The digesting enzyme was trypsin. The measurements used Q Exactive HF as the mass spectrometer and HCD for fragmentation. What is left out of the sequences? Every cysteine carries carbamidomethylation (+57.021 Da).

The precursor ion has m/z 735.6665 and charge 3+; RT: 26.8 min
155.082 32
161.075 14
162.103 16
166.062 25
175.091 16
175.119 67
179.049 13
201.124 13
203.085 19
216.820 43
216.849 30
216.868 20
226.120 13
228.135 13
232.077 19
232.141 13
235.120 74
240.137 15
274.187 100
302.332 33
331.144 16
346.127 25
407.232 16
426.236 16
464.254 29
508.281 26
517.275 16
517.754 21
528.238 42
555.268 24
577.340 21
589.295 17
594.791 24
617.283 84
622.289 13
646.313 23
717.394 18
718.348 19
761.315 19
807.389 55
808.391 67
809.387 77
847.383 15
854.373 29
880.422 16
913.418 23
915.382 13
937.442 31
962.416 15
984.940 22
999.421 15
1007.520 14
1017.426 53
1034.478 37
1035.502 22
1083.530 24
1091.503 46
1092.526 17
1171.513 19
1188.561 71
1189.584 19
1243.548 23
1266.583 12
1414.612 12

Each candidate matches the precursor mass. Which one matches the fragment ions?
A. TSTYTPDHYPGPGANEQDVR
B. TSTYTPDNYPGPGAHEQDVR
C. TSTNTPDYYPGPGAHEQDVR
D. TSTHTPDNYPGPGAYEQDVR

Pick D, TSTHTPDNYPGPGAYEQDVR. Matched ions (b and y): 4 for A, 4 for B, 4 for C and 16 for D.

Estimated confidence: 99%
Marked peaks:
175.119 y1
226.120 PGA internal
274.187 y2
517.275 y4
517.754 y9^2
528.238 b5
594.791 y11^2
646.313 y5
809.387 y6
854.373 b8
880.422 y7
937.442 y8
999.421 b9-H2O
1017.426 b9
1034.478 y9
1091.503 y10
1171.513 b11
1188.561 y11